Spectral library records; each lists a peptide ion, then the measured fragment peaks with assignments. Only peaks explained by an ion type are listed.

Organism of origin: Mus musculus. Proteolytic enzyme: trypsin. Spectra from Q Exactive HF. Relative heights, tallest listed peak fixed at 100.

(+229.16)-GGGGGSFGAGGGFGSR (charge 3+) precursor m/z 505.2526
112.087 1 Imm-R-NH3
115.051 2 int(GG)
120.081 100 Imm-F
158.093 5 y1-NH3
175.119 9 y1
177.103 3 int(FG-CO)
205.098 2 int(FG)
230.171 19 intact tag
245.125 3 y2-NH3
301.166 1 y3-H2O
302.147 3 y3-NH3
319.173 7 y3
374.180 1 y9-H2O^2
401.235 2 b3
458.257 7 b4
466.242 4 y4
487.284 3 a5
515.279 13 b5
523.263 5 y5
574.316 18 a6
580.286 9 y6
584.301 20 b6-H2O
602.311 37 b6
637.307 27 y7
708.342 6 y8
721.386 5 a7
749.376 3 b7
765.364 14 y9
806.400 6 b8
Confidence: confident, 99%

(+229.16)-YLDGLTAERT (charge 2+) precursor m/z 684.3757
136.076 6 Imm-Y
230.171 100 intact tag
259.141 7 y2-NH3
276.167 8 y2
365.241 8 a1
393.234 20 b1
506.320 12 b2
621.347 28 b3
624.841 7 b9^2
678.365 17 b4
747.400 43 y7
791.452 13 b5
892.498 5 b6
1092.586 5 b8
Confidence: confident, 99%